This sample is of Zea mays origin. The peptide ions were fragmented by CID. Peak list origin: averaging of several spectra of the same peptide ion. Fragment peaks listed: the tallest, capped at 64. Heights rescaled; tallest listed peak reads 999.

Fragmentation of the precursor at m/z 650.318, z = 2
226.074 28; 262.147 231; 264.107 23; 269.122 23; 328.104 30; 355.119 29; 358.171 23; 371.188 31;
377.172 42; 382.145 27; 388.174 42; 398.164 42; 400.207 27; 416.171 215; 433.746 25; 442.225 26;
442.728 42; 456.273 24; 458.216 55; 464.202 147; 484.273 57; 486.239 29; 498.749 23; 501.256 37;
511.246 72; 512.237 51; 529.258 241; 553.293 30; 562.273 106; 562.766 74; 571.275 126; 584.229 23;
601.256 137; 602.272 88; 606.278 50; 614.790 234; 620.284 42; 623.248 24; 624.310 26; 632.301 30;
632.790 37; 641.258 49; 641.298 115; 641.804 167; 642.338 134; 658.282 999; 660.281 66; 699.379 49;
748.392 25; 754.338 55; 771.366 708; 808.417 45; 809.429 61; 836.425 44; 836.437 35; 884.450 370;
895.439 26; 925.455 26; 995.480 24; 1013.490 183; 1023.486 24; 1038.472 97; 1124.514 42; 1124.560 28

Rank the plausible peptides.
ASQELIGHSDSR
Assignment confidence: confident

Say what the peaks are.
658.282 y6
771.366 y7
884.450 y8
529.258 b5
614.790 y11(2+)
262.147 y2
416.171 b4
1013.490 y9
641.804 precursor-17(2+)
464.202 y4
601.256 y5
642.338 b6
571.275 y10(2+)
641.298 precursor-18(2+)
562.273 y10-18(2+)
1038.472 b10
562.766 y10-17(2+)
511.246 b5-18
484.273 int. QELI
754.338 y7-17
458.216 int. SQEL
512.237 b5-17
606.278 y11-17(2+)
641.258 y6-17
808.417 a8
836.425 b8
398.164 b4-18
442.728 y8(2+)
377.172 y3
1124.514 y10-17
388.174 a4
501.256 a5
371.188 int. QEL
995.480 y9-18
584.229 y5-17
269.122 b3-18